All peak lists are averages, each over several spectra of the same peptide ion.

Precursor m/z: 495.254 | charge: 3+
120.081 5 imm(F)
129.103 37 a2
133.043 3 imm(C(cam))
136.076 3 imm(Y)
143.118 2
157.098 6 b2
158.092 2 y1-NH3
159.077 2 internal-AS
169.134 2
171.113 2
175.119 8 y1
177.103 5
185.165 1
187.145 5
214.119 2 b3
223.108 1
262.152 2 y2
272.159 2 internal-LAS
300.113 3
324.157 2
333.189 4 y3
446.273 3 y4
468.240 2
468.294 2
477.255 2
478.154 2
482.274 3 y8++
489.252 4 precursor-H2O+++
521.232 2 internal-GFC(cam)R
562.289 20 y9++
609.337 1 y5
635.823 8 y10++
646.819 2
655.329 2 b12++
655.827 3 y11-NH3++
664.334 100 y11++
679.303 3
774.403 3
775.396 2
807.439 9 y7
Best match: GVGFC(cam)RPTYLASR
Reliability: 99%
PTMs: carbamidomethylation on C5; Molecular formula: C65H102N20O18S; Explained intensity: 85%; Cleavages seen: 10 of 12; Protein match: Keratin-associated protein 13-1 (KRTAP13-1, Q8IUC0); Organism: Homo sapiens; Residues whose order the peaks leave open: G1-V2, P7-T8

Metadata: The biological source of the sample is Homo sapiens. Ions fragmented via HCD.